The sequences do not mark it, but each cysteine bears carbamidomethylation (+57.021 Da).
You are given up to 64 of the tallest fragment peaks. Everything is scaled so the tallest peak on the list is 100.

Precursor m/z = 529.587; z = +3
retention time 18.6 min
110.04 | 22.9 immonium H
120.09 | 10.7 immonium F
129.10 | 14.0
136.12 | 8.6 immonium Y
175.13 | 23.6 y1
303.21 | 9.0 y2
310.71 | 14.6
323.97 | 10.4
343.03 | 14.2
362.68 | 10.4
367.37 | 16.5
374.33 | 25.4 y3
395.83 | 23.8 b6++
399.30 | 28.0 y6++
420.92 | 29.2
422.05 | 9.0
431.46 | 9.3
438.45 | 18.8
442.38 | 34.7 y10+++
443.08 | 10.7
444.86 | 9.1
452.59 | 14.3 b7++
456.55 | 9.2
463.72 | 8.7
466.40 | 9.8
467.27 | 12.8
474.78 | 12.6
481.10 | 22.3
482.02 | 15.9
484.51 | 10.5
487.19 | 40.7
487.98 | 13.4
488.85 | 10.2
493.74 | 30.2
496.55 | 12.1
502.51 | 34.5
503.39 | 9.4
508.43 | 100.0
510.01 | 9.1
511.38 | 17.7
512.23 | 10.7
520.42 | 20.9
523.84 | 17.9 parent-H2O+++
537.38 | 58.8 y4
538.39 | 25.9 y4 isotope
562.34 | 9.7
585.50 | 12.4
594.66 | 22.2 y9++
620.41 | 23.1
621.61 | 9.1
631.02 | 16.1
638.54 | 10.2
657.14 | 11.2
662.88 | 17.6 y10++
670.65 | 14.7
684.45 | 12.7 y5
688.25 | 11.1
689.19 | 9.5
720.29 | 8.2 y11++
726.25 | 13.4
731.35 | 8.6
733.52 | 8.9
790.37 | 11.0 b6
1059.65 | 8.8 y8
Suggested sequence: M[+15.9949]DHKFDLM[+15.9949]YAKR [99%]
Calculated mass: 1585.7381 Da | Source protein: Tubulin alpha chain (P10873) | Location: 391-402 | Species: Toxoplasma gondii

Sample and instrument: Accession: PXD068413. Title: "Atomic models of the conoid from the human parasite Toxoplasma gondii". In terms of species, the sample is from Toxoplasma gondii. Digest: trypsin. The instrument in this experiment was Orbitrap Eclipse. MS2 resolution: low (0.5 m/z tolerance).